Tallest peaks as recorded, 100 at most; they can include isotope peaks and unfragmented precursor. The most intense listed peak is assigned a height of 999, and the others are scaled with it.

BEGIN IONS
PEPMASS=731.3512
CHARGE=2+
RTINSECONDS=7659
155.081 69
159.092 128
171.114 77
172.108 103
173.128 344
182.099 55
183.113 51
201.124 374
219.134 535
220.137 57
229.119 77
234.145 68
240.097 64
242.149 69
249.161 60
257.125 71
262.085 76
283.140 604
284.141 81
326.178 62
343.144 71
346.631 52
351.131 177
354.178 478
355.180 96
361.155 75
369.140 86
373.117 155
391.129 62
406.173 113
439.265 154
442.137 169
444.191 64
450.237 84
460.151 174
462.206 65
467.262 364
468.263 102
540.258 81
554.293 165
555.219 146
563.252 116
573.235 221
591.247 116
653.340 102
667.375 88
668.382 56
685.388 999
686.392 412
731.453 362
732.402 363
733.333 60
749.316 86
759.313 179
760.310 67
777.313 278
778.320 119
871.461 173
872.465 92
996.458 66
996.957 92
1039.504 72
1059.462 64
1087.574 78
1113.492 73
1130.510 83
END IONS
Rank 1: ETC(cam)SLWPGQALSL
ID confidence: 99%
Formula: C64H100N16O21S; Theoretical neutral mass: 1460.6970 Da; Mass error: -6.2 ppm; Bond coverage: 6 of 12; Taxon: Cricetulus griseus; Neutral mass: 1460.688 Da; Peptide ends: one end was not made by the enzyme
Assignments: y7 at 685.388; PGQ internal at 283.140; y2 at 219.134; PGQA internal at 354.178; y7 isotope at 686.392; y2-H2O at 201.124; PGQAL internal at 467.262; b6 at 777.313; b5-H2O at 573.235; b6-H2O at 759.313; b4-H2O at 460.151; y8 at 871.461; PGQALS internal at 554.293; b3-H2O at 373.117; imm. W at 159.092; b6 isotope at 778.320; a5 at 563.252; b5 at 591.247; PGQAL internal isotope at 468.263; PGQA internal isotope at 355.180; y8 isotope at 872.465; y7-H2O at 667.375; b10 at 1130.510; WP internal at 284.141; TC(cam) internal at 262.085; C(cam)SL internal at 361.155; GQA internal at 257.125; C(cam)SL-H2O internal at 343.144; PG internal at 155.081; b6-H2O isotope at 760.310; TC(cam)SL internal at 462.206; b9 at 1059.462; b3 at 391.129; y2 isotope at 220.137; y7-H2O isotope at 668.382

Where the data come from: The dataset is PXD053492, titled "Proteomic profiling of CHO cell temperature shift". Sample from Cricetulus griseus. Conditions of this sample: strain: CHO-K1 (monoclonal antibody producing); material: cells; medium: SFM-II; treatment: 37 °C (no shift). Enzyme: trypsin. Precursors were fragmented using HCD; instrument: Orbitrap Eclipse.